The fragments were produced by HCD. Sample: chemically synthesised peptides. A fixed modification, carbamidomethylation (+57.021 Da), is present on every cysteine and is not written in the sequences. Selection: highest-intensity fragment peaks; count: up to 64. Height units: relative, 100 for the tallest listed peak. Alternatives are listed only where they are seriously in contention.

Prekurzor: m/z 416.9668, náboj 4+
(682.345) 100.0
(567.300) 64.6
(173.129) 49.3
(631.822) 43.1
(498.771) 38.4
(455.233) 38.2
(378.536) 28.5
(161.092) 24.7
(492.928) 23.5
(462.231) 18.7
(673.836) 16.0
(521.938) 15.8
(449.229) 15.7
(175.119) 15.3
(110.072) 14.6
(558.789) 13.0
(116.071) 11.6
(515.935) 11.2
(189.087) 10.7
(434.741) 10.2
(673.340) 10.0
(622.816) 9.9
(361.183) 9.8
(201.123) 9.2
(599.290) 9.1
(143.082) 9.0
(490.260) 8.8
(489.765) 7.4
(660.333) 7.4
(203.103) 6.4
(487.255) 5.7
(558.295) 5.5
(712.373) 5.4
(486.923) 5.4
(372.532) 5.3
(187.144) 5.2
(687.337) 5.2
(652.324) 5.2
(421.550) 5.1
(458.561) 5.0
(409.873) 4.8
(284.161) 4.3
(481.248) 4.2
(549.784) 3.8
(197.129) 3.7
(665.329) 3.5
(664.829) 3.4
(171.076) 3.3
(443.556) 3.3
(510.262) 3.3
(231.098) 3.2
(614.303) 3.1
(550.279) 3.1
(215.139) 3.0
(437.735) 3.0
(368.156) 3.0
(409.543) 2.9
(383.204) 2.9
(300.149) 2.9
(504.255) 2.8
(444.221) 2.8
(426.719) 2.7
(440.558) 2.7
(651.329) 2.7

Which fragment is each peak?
{"682.35": "y11++", "567.30": "y9++", "173.13": "internal SL-CO", "631.82": "y10++", "498.77": "y8++", "455.23": "y11+++", "378.54": "y9+++", "161.09": "a2", "492.93": "y12+++", "462.23": "y4", "673.84": "y11-NH3++", "521.94": "y13+++", "175.12": "y1", "110.07": "H immonium", "558.79": "y9-NH3++", "189.09": "b2", "434.74": "y7++", "673.34": "y11-H2O++", "622.82": "y10-H2O++", "361.18": "y3", "201.12": "internal SL", "599.29": "y5", "490.26": "y8-NH3++", "489.77": "y8-H2O++", "203.10": "internal TE-CO", "558.30": "y9-H2O++", "712.37": "y6", "187.14": "internal LT-CO", "421.55": "y10+++", "284.16": "b3-H2O", "197.13": "internal LT-H2O", "171.08": "b2-H2O", "231.10": "internal TE", "215.14": "internal LT", "368.16": "internal TEH", "300.15": "y5++", "444.22": "y4-H2O"}

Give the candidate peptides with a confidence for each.
TSLTEHQRIHTGER
Estimated probability: 0.99

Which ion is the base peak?
The identity of the m/z 682.345 peak is y11++: the last 11 residues (TEHQRIHTGER), charge 2+.

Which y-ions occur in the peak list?
y1, y3, y4, y5, y6, y7, y8, y9, y10, y11, y12 and y13.

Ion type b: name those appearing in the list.
b2.